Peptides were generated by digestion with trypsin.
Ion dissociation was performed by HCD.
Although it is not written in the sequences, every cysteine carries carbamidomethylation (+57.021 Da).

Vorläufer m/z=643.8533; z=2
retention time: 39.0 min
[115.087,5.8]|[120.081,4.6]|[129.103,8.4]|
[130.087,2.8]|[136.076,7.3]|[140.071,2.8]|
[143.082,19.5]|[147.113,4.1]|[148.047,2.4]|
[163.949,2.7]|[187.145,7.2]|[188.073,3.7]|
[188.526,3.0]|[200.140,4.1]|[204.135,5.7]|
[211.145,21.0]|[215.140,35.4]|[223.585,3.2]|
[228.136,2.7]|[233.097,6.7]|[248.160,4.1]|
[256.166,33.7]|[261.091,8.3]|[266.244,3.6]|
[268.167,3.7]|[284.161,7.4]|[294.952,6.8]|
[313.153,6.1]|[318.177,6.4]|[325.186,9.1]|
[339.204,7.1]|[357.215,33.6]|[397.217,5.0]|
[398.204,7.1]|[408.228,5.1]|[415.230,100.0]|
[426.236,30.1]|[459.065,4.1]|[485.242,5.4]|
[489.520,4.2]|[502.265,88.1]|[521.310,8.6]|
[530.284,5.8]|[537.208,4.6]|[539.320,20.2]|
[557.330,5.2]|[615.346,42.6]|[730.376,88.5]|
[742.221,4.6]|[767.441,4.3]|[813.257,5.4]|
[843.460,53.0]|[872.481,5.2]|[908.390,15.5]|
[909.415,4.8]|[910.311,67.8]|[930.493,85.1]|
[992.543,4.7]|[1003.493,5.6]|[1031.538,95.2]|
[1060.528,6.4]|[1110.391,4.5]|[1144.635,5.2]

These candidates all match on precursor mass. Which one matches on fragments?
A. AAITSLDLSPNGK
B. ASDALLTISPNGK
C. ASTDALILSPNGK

(A)
Ion matches (b and y): 16 for A, 7 for B and 7 for C.

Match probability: 0.99
Fragment annotation:
115.087  a2
129.103  y1-H2O
130.087  y1-NH3
143.082  b2
147.113  y1
187.145  int IT-CO
204.135  y2
215.140  int IT
256.166  b3
318.177  y3
339.204  b4-H2O
357.215  b4
398.204  y4-NH3
415.230  y4
426.236  b5-H2O
485.242  y5-NH3
502.265  y5
539.320  b6-H2O
557.330  b6
615.346  y6
730.376  y7
767.441  b8-H2O
843.460  y8
872.481  b9
930.493  y9
1031.538  y10
1144.635  y11